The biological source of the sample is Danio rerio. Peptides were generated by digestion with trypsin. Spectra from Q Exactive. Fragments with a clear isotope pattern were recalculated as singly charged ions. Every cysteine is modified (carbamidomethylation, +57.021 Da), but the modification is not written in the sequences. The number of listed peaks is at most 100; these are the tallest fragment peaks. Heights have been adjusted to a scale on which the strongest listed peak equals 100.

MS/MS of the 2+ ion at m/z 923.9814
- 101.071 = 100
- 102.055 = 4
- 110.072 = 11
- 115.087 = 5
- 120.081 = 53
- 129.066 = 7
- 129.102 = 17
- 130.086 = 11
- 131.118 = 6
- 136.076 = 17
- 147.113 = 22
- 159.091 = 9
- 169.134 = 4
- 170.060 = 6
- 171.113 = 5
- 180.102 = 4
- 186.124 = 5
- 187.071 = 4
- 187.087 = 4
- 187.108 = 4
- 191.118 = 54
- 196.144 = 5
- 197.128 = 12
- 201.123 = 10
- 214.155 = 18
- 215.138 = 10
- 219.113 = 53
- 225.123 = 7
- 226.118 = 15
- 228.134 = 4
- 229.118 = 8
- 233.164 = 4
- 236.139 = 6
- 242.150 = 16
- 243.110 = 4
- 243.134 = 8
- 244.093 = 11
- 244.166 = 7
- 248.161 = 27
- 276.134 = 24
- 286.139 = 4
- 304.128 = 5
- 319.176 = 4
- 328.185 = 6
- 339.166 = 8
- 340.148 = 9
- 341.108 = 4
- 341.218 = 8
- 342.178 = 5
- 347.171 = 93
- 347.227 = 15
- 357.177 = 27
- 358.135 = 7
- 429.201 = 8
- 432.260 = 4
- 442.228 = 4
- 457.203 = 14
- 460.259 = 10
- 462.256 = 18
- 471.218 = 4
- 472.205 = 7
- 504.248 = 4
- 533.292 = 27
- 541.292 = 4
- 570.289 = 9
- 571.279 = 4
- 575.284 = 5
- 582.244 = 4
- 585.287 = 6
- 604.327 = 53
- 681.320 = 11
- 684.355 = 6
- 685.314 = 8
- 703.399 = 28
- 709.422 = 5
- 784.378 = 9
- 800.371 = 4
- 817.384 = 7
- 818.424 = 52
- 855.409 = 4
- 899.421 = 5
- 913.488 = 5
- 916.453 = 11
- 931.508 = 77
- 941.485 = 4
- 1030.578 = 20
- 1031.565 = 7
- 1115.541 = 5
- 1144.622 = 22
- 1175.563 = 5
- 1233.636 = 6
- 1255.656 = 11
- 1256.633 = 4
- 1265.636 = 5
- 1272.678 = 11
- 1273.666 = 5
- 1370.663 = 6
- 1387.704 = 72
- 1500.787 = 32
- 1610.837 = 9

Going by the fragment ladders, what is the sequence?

With m/z 923.9814 and charge 2+, the precursor has a neutral mass of 1845.948 Da.

y series, read from the C-terminus, starting from water plus a proton (19.018):
y1 147.113: +128.095 = K
y2 248.161: +101.048 = T
y3 347.227: +99.066 = V
y4 462.256: +115.029 = D
y5 533.292: +71.036 = A
y6 604.327: +71.035 = A
y7 703.399: +99.072 = V
y8 818.424: +115.025 = D
y9 931.508: +113.084 = L/I
y10 1030.578: +99.070 = V
y11 1144.622: +114.044 = N
y12 1272.678: +128.056 = Q
y13 1387.704: +115.026 = D
y14 1500.787: +113.083 = L/I
Taking the last y ion from MH+ leaves 346.17 = a gap, left open

The b series goes from the N-terminus, and its starting value is a proton (1.007):
b2 219.113: +218.106 = a gap, perhaps A + F
b3 347.171: +128.058 = Q
b4 460.259: +113.088 = L/I
b5 575.284: +115.025 = D
b7 817.384: +242.100 = a gap, perhaps N + Q
b8 916.453: +99.069 = V

From these steps alone: [gap 218.106]QLDQNVLDVAADVTK. Mass does not tell L from I, so L stands for either.

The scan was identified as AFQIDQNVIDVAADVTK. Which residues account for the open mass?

218.106 Da is AF, whose residues add up to 218.106.
Total: 1845.947 Da calculated, 1845.948 Da from the precursor.

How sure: 99%
Peak assignments:
101.071 imm. Q
120.081 imm. F
129.102 y1-H2O+
130.086 y1-NH3+
147.113 y1+
171.113 int(VA)
187.071 int(AD)
191.118 a2+
201.123 int(VT)
214.155 int(QI-CO)
219.113 b2+
229.118 int(ID)
242.150 int(QI)
243.110 int(QN)
244.093 int(DQ)
248.161 y2+
276.134 int(FQ)
286.139 int(DVA)
319.176 a3+
328.185 int(VID)
342.178 int(QNV)
347.171 b3+
347.227 y3+
357.177 int(QID)
358.135 int(DQN)
432.260 a4+
442.228 int(NVID)
457.203 int(DQNV)
460.259 b4+
462.256 y4+
471.218 int(IDQN)
504.248 int(FQID)
533.292 y5+
575.284 b5+
604.327 y6+
703.399 y7+
817.384 b7+
818.424 y8+
899.421 b8-NH3+
916.453 b8+
931.508 y9+
1030.578 y10+
1144.622 y11+
1255.656 y12-NH3+
1272.678 y12+
1387.704 y13+
1500.787 y14+
1610.837 y15-H2O+